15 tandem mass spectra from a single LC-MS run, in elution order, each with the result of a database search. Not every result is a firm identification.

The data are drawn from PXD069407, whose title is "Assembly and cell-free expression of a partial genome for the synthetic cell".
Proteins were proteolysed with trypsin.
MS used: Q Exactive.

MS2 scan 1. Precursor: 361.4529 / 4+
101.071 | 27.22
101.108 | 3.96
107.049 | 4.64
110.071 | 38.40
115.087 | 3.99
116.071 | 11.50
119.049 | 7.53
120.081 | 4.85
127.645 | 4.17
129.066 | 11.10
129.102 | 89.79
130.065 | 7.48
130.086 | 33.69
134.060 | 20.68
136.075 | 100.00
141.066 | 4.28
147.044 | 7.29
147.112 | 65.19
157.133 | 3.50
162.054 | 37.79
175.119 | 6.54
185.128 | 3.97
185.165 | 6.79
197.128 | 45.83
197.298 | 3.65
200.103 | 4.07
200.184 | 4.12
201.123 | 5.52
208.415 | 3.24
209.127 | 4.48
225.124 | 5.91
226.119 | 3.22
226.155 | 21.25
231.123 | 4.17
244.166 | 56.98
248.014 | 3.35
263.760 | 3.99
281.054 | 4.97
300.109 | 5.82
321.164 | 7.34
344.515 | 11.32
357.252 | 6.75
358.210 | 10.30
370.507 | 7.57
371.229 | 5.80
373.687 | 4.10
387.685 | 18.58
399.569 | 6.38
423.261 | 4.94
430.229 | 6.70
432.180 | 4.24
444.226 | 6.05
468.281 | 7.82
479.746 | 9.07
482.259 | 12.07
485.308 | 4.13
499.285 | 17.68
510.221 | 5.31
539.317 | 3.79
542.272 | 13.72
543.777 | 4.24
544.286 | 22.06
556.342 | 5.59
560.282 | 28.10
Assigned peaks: 129.10 y1-18 | 147.11 y1 | 244.17 y2 | 110.07 Imm-H | 130.09 y1-17 | 101.07 Imm-Q | 226.16 y2-18 | 387.69 b6(2+) | 479.75 b8(2+) | 468.28 y4-17 | 357.25 y3 | 444.23 b7(2+) | 556.34 y5 | 543.78 b9(2+) | 485.31 y4 | 101.11 Imm-K | 539.32 y5-17 | 226.12 b2-18
Possible peptides: {"N[Deamidated]KHQQHLAQLPK": "65%", "NKHQQ[Deamidated]HLAQLPK": "15%", "NKHQ[Deamidated]QHLAQLPK": "10%"}
Too few site-determining ions to place the modification firmly.

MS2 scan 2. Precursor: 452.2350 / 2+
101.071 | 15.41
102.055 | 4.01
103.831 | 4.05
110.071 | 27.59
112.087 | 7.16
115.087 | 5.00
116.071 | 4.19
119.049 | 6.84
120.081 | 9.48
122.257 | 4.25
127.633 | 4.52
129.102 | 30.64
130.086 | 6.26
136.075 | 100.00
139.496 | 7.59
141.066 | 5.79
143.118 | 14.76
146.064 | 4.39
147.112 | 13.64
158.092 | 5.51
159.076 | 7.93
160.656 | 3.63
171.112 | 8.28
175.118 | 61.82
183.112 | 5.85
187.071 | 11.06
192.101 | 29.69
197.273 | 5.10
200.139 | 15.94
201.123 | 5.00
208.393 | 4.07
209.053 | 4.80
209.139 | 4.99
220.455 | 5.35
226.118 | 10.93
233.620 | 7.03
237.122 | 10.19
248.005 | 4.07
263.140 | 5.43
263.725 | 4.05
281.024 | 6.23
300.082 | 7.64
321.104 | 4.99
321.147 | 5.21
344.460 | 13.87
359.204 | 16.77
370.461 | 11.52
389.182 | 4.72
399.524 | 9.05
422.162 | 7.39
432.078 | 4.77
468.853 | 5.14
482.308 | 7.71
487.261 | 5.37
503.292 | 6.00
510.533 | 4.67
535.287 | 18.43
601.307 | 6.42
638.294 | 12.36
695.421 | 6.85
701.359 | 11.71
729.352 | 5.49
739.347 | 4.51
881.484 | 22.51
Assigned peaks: none
Possible peptides: unassigned

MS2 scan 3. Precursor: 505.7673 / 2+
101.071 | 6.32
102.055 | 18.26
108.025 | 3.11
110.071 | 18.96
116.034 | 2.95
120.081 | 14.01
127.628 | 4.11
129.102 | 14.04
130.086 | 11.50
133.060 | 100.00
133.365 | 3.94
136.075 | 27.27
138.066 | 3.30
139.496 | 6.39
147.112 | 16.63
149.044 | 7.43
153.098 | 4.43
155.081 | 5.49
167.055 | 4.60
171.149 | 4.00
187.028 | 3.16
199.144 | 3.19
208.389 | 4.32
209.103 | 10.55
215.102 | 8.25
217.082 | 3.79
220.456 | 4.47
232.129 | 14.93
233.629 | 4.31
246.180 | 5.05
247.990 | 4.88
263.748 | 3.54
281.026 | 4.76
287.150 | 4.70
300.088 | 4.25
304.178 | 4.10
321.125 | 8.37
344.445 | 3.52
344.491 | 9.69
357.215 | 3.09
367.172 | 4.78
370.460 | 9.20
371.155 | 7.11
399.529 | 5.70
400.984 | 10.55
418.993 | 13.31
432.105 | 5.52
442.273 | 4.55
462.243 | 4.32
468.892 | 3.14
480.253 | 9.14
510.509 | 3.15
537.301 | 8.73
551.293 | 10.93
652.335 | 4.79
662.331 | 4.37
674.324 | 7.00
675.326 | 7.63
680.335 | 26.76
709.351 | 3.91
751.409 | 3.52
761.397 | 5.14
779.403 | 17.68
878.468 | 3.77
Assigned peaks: 133.06 y1 | 680.34 b7 | 110.07 Imm-H | 102.06 Imm-E | 779.40 b8 | 232.13 y2 | 551.29 b6 | 209.10 b2 | 480.25 b5 | 215.10 y2-17 | 761.40 b8-18 | 367.17 b4 | 662.33 b7-18 | 462.24 b5-18 | 171.15 VV-28 internal | 878.47 b9 | 751.41 a8 | 199.14 VV internal | 116.03 y1-17
Possible peptides: {"AHGTIAEVVN": "99%"}

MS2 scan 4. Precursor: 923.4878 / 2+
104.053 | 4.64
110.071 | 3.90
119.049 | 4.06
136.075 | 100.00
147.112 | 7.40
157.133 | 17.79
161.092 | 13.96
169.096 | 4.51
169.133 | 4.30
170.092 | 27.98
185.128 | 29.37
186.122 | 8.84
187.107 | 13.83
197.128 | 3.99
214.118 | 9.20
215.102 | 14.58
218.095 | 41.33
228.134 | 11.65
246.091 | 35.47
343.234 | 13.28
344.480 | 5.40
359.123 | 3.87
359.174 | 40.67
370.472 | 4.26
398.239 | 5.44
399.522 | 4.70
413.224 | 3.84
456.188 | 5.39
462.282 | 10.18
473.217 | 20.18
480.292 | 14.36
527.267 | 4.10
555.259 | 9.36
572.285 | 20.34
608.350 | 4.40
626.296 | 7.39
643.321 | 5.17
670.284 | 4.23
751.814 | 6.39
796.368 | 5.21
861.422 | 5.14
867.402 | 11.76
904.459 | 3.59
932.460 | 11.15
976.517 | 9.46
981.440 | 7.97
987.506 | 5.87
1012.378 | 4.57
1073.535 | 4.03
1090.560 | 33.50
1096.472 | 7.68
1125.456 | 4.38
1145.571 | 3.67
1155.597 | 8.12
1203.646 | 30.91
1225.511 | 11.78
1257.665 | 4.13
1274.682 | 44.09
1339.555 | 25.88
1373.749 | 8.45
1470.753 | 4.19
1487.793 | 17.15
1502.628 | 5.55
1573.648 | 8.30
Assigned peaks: 1274.68 y12 | 218.10 a2 | 359.17 b3 | 246.09 b2 | 1090.56 y10 | 1203.65 y11 | 185.13 AL internal | 572.29 b5 | 473.22 b4 | 157.13 AL-28 internal | 1487.79 y14 | 480.29 y4 | 343.23 y3 | 228.13 IN internal | 462.28 y4-18 | 976.52 y9 | 555.26 b5-17 | 214.12 NV internal | 186.12 NV-28 internal | 1373.75 y13 | 147.11 y1 | 626.30 b6-17 | 398.24 INVA internal | 456.19 b4-17 | 643.32 b6 | 104.05 Imm-M | 608.35 y5 | 169.13 PV-28 internal | 1257.67 y12-17 | 1073.54 y10-17 | 197.13 PV internal | 110.07 Imm-H
Possible peptides: {"NMINVALNN[Ammonia-loss]GTLQHPVK": "50%", "NMINVALN[Ammonia-loss]NGTLQHPVK": "20%", "something else": "30%"}
Too few site-determining ions to place the modification firmly.

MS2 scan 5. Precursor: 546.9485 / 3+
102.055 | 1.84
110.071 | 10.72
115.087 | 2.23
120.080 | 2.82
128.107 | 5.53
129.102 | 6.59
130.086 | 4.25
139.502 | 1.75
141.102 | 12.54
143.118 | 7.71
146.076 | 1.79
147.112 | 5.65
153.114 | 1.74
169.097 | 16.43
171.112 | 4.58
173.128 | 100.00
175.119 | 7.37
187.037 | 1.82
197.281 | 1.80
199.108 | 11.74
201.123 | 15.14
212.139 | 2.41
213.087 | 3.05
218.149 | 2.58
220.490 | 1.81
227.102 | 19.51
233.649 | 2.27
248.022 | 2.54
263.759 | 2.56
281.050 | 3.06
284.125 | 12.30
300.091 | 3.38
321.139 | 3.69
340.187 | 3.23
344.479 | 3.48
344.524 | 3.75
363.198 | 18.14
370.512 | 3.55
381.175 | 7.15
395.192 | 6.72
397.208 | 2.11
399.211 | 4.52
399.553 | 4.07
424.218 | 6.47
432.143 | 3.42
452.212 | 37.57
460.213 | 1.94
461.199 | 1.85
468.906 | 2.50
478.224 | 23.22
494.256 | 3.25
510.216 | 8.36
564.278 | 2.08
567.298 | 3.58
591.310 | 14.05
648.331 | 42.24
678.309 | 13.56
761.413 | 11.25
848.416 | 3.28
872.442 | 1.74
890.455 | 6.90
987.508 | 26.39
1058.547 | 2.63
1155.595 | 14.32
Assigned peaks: 173.13 a2 | 648.33 y6 | 452.21 PADPA internal | 987.51 y9 | 478.22 y4 | 227.10 PE internal | 363.20 y3 | 169.10 PA internal | 201.12 b2 | 1155.60 y11 | 591.31 y5 | 141.10 PA-28 internal | 284.13 PAD internal | 199.11 PE-28 internal | 761.41 y7 | 143.12 LG-28 internal | 175.12 y1 | 381.18 PADP internal | 890.46 y8 | 395.19 PAPE internal | 171.11 LG internal | 494.26 y9(2+) | 340.19 PEL internal | 213.09 DP internal | 1058.55 y10 | 397.21 IPAD internal | 460.21 y4-18 | 461.20 y4-17 | 102.06 Imm-E | 872.44 y8-18
Possible peptides: {"SIPADPAPELGLDTSR": "99%"}

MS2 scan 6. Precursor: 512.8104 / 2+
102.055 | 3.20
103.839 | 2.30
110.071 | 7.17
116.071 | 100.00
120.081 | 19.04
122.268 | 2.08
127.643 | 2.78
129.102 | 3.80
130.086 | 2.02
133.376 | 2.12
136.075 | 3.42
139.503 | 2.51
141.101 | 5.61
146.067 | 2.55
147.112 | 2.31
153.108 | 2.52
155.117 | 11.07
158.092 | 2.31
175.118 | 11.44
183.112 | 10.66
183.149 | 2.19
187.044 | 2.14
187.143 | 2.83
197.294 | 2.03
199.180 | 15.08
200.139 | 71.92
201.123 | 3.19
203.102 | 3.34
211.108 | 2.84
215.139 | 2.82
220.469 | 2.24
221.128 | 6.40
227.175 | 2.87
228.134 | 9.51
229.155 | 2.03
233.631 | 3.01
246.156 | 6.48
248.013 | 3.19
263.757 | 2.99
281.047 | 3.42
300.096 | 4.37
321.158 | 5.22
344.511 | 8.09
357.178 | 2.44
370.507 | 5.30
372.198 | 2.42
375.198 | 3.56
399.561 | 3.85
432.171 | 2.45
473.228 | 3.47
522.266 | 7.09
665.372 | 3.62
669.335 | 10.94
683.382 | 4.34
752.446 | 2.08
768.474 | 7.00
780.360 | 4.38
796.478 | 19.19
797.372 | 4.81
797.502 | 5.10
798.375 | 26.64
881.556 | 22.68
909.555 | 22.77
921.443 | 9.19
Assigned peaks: 116.07 y1 | 909.56 b9 | 881.56 a9 | 796.48 b8 | 768.47 a8 | 683.38 b7 | 665.37 b7-18 | 372.20 b4 | 229.16 y2
Possible peptides: {"GGTRPITLIP": "55%", "something else": "45%"}

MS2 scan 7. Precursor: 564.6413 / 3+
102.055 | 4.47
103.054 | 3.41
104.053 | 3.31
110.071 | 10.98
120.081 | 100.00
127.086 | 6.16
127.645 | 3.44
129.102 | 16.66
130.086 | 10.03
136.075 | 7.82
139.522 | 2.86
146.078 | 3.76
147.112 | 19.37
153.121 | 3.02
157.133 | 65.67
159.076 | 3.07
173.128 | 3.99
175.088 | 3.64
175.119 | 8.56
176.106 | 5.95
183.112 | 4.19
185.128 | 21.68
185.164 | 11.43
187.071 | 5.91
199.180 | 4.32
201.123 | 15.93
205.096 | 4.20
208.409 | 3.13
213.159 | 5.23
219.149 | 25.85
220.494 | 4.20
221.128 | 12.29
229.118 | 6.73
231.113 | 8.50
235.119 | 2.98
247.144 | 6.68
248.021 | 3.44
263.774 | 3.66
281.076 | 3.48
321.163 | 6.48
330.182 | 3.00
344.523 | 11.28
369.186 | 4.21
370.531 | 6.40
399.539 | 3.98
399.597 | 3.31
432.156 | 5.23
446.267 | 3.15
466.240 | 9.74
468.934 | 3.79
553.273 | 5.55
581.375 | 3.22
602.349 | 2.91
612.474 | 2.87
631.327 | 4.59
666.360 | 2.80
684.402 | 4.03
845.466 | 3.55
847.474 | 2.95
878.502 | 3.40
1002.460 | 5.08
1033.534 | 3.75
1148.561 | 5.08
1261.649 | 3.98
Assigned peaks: 120.08 Imm-F | 157.13 a2 | 219.15 FV-28 internal | 185.13 b2 | 147.11 y1 | 129.10 y1-18 | 201.12 ID-28 internal | 185.16 VI-28 internal | 110.07 Imm-H | 130.09 y1-17 | 229.12 ID internal | 247.14 FV internal | 187.07 DA internal | 213.16 VI internal | 1148.56 y10 | 631.33 y11(2+) | 102.06 Imm-E | 1261.65 y11 | 1033.53 y9 | 581.38 y5 | 159.08 DA-28 internal | 847.47 y7
Possible peptides: {"ALFVIDADHEHIAIK": "99%"}

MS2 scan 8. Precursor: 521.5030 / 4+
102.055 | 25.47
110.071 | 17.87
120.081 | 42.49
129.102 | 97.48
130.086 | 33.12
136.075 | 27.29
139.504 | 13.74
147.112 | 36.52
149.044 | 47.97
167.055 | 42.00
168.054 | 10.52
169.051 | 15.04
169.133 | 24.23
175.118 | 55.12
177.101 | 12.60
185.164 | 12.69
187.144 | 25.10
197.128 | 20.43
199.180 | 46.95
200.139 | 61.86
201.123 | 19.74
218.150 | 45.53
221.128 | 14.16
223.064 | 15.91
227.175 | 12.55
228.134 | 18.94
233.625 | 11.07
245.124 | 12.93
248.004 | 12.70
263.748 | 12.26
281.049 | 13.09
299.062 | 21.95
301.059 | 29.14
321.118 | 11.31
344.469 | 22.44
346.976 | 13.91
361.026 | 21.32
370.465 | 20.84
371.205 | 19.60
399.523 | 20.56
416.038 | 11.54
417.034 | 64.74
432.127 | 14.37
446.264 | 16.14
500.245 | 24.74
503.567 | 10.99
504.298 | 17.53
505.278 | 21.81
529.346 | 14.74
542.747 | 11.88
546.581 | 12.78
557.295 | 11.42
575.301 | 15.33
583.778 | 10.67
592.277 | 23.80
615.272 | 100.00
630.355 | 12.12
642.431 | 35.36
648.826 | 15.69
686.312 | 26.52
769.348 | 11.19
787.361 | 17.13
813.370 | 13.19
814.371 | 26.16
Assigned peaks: 615.27 b5 | 129.10 y1-18 | 200.14 y2-18 | 218.15 y2 | 147.11 y1 | 130.09 y1-17 | 686.31 b6 | 102.06 Imm-E | 500.25 b4 | 592.28 y11(2+) | 201.12 y2-17 | 371.21 b3 | 787.36 b7 | 446.26 y4 | 648.83 y12(2+) | 575.30 y5 | 177.10 b3-18(2+) | 542.75 y10(2+) | 557.30 y5-18 | 769.35 b7-18
Possible peptides: {"DRVEDATLVLSVGDEVEAK with a calcium ion in place of two protons (+37.947 Da) (unlocalised)": "90%"}

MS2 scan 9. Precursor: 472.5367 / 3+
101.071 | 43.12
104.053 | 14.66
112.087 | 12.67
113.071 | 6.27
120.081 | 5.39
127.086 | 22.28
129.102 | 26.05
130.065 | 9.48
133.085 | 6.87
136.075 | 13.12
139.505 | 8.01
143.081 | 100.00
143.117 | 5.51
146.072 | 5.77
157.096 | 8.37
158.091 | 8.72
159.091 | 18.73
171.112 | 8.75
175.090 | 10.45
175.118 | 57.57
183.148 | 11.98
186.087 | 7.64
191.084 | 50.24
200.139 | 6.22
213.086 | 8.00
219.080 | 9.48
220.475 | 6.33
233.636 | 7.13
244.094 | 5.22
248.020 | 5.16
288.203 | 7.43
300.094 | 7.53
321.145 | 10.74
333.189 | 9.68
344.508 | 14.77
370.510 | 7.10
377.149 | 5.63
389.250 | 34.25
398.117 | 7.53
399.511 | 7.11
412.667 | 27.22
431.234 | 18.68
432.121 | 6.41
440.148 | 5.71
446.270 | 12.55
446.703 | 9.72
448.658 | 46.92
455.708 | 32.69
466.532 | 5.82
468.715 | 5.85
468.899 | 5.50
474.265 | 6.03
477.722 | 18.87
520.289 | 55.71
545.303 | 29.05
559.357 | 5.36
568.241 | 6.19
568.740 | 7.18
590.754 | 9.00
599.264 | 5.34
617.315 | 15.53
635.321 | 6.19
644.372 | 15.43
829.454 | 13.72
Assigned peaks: 175.12 y1 | 520.29 y4 | 191.08 a2 | 101.07 Imm-Q | 389.25 y3 | 617.32 y5-18 | 104.05 Imm-M | 112.09 Imm-R-17 | 219.08 b2 | 590.75 y10-17(2+) | 158.09 y1-17 | 635.32 y5 | 466.53 prec-18(3+) | 599.26 y10(2+)
Possible peptides: {"SMQDPIADMLTR, carrying a calcium ion in place of two protons (+37.947 Da) at an undetermined site": "40%", "something else": "60%"}

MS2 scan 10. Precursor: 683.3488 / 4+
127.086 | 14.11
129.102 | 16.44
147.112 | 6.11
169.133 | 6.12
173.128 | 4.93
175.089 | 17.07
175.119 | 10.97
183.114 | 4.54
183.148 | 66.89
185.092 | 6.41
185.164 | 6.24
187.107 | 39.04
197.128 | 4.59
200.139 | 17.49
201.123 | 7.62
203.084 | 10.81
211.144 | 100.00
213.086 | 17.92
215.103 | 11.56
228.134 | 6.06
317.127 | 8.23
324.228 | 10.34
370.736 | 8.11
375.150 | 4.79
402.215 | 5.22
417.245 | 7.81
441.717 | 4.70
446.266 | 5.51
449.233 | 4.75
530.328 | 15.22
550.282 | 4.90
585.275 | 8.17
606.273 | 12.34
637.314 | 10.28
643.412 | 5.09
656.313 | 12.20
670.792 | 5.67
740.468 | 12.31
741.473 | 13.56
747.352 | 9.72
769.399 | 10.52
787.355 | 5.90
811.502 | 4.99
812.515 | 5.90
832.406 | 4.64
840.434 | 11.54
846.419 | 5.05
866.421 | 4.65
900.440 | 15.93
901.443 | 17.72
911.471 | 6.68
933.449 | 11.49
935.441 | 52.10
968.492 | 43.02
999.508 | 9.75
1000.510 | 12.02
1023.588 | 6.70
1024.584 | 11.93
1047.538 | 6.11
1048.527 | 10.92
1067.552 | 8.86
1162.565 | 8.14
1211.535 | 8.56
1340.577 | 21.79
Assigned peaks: 968.49 b11 | 1340.58 y10 | 901.44 y15-18(2+) | 129.10 y1-18 | 656.31 b7 | 840.43 b9 | 769.40 b8 | 324.23 PII internal | 637.31 y6 | 1067.55 b12 | 585.28 b6 | 911.47 b10 | 147.11 y1 | 228.13 AGV internal | 670.79 y10(2+) | 550.28 y5 | 449.23 y4 | 832.41 y13(2+)
Possible peptides: {"TGAFHAAIAAGVPIIPVC[Glutathione]VSTTSNK": "85%", "something else": "15%"}

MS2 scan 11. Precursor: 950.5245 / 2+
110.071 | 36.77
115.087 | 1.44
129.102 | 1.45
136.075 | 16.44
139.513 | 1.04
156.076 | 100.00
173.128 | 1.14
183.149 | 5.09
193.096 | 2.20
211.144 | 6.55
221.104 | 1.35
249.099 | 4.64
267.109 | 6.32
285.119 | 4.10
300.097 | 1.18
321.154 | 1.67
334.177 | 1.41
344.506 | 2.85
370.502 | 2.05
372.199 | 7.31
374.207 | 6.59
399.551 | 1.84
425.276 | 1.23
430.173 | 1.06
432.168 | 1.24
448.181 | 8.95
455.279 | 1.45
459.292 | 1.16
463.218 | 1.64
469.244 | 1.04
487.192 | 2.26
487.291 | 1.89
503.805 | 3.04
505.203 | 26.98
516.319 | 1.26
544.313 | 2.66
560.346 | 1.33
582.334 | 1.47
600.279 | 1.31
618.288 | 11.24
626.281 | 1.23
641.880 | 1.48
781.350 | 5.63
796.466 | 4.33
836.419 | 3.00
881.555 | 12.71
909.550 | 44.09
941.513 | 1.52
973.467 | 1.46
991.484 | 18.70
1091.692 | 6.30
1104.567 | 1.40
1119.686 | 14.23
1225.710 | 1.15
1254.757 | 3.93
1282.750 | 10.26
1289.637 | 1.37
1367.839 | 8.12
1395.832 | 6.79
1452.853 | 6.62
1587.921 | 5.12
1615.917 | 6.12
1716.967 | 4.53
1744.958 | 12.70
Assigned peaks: 156.08 y1 | 909.55 b9 | 110.07 Imm-H | 505.20 y4 | 991.48 y8 | 136.08 Imm-Y | 1119.69 b11 | 881.56 a9 | 1744.96 b16 | 618.29 y5 | 1282.75 b12 | 448.18 y3 | 1367.84 a13 | 372.20 b4 | 1395.83 b13 | 1452.85 b14 | 374.21 PIY internal | 211.14 PI internal | 267.11 y2-18 | 1091.69 a11 | 1615.92 b15 | 781.35 y6 | 1587.92 a15 | 183.15 PI-28 internal | 1716.97 a16 | 796.47 b8 | 285.12 y2 | 1254.76 a12 | 503.81 b10(2+) | 544.31 PIYIG internal | 487.19 y4-18 | 487.29 IPIY internal | 463.22 IGYE internal | 941.51 prec-18(2+) | 641.88 b12(2+) | 582.33 b6 | 973.47 y8-18 | 455.28 b9(2+) | 334.18 YIG internal | 1104.57 y9 | 560.35 b11(2+) | 600.28 y5-18 | 425.28 PITL internal | 430.17 y3-18
Possible peptides: {"GGTRPITLIPIYIGYEH": "99%"}

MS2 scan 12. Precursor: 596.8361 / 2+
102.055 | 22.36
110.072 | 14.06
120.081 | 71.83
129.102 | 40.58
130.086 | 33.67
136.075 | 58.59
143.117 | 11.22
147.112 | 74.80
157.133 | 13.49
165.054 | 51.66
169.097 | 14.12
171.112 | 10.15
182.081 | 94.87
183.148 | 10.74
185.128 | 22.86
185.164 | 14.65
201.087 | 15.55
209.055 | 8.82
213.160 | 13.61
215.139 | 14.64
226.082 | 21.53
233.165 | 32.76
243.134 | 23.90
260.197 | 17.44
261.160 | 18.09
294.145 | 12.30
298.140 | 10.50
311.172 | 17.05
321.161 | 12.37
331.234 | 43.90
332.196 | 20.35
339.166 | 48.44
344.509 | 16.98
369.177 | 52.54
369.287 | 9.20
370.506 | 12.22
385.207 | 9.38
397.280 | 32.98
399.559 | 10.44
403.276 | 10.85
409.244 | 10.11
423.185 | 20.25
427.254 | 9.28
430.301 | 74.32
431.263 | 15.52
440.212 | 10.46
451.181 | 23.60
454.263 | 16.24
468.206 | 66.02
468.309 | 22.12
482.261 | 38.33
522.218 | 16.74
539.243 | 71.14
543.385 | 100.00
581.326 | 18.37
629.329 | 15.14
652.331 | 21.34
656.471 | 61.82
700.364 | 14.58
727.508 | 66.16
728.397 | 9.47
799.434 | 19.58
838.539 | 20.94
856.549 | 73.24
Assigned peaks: 182.08 y1 | 120.08 Imm-F | 136.08 Imm-Y | 233.17 a2 | 102.06 Imm-E | 332.20 b3 | 799.43 b8 | 261.16 b2 | 431.26 b4 | 728.40 b7
Possible peptides: {"FLAVPAEALVY": "85%", "something else": "15%"}

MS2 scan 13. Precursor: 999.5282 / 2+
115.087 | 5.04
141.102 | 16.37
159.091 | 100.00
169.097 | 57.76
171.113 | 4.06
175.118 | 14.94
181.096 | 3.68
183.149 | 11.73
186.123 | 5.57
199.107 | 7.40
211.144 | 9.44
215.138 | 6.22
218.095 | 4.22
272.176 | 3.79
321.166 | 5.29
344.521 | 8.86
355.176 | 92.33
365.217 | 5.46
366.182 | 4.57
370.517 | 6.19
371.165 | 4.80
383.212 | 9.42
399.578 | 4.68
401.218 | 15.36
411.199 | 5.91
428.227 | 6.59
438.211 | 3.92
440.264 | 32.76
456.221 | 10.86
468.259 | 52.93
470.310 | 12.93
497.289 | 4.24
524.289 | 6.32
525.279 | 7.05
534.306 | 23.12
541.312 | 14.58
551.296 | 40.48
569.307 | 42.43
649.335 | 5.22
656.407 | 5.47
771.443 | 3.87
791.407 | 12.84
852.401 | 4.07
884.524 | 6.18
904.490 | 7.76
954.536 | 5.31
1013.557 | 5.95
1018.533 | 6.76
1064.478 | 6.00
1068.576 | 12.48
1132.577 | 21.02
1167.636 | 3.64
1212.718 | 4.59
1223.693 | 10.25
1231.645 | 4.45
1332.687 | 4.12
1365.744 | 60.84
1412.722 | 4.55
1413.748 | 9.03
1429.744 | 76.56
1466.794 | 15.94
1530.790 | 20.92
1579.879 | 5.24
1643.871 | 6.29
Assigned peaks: 159.09 Imm-W | 355.18 b3 | 1429.74 y13 | 1365.74 y13-64 | 169.10 b2 | 468.26 b4 | 569.31 b5 | 551.30 b5-18 | 440.26 a4 | 534.31 y4 | 1132.58 y10 | 1530.79 y14 | 141.10 a2 | 1466.79 y14-64 | 401.22 WLT internal | 175.12 y1 | 541.31 a5 | 470.31 y4-64 | 791.41 y7 | 1068.58 y10-64 | 904.49 y8 | 199.11 TP internal | 1018.53 y9 | 1643.87 y15 | 215.14 LT internal | 954.54 y9-64 | 1579.88 y15-64 | 649.34 y5 | 1412.72 y13-17 | 1231.65 y11 | 1332.69 y12 | 171.11 TP-28 internal | 181.10 TP-18 internal
Possible peptides: {"PAWLTPTVNNIAADLM[Oxidation]VR": "99%"}

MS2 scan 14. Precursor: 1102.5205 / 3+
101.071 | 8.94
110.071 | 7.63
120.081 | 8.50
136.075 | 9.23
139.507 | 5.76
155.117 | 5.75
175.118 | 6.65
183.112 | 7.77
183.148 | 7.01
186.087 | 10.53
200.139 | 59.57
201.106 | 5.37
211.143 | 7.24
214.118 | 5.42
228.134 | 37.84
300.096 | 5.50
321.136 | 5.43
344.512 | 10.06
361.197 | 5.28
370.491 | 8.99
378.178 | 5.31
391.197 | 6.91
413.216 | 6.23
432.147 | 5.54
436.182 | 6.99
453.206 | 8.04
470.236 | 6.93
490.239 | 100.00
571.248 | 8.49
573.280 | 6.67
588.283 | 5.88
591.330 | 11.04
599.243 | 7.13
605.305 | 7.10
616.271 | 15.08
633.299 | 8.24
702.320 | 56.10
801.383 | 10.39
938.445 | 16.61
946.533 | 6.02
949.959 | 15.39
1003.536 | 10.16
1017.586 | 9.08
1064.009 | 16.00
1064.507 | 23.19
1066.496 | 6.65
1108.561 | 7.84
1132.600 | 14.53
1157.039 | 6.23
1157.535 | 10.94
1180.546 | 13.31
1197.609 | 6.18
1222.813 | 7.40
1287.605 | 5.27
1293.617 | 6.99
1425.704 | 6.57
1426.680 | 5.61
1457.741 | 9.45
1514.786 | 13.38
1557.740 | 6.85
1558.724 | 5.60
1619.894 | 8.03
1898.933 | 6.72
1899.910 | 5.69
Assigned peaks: 200.14 a2 | 228.13 b2 | 1064.51 y26(3+) | 1064.01 y17(2+) | 616.27 b6-17 | 1157.54 y18(2+)+i | 136.08 Imm-Y | 101.07 Imm-Q | 120.08 Imm-F | 633.30 b6 | 453.21 b5-17 | 110.07 Imm-H | 605.31 a6 | 470.24 b5 | 391.20 YLN internal | 573.28 y4 | 175.12 y1 | 1157.04 y18(2+) | 413.22 b4 | 361.20 y2 | 1287.61 y20(2+)
Possible peptides: {"NLGQGYVNFWEPMPLMTYLNQHVPDWR": "40%", "something else": "60%"}

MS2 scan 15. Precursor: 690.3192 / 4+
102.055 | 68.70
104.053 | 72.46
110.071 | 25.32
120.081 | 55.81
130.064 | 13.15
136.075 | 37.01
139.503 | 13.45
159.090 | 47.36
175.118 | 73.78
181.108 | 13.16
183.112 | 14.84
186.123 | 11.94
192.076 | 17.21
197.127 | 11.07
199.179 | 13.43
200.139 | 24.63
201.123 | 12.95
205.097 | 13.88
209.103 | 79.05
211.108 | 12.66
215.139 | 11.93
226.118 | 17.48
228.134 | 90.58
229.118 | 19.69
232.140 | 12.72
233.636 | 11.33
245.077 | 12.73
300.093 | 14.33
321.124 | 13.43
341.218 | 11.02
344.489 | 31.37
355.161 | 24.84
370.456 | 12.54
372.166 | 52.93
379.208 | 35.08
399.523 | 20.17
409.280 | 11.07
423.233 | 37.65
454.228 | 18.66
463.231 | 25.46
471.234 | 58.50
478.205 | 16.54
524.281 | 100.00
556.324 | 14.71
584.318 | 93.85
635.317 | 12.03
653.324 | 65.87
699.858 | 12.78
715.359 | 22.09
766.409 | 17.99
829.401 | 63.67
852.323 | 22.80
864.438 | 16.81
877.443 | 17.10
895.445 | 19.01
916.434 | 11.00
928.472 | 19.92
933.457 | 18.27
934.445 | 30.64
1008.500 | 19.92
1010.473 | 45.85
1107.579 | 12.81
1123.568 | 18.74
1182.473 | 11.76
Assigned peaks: 524.28 y4 | 584.32 b5 | 209.10 b2 | 175.12 y1 | 104.05 Imm-M | 102.06 Imm-E | 653.32 y5 | 829.40 b7 | 471.23 b4 | 120.08 Imm-F | 372.17 b3 | 1010.47 y8 | 423.23 y3 | 136.08 Imm-Y | 110.07 Imm-H | 715.36 b6 | 928.47 b8 | 229.12 VE internal | 895.45 y7 | 1123.57 y9 | 766.41 y6 | 877.44 y7-18 | 556.32 a5 | 181.11 a2 | 201.12 VE-28 internal | 245.08 DE internal | 211.11 VE-18 internal | 635.32 y5-18
Possible peptides: {"AHYVLMNVEAP[Oxidation]QEVIDELETTFR, carrying a calcium ion in place of two protons (+37.947 Da) at an undetermined site": "90%"}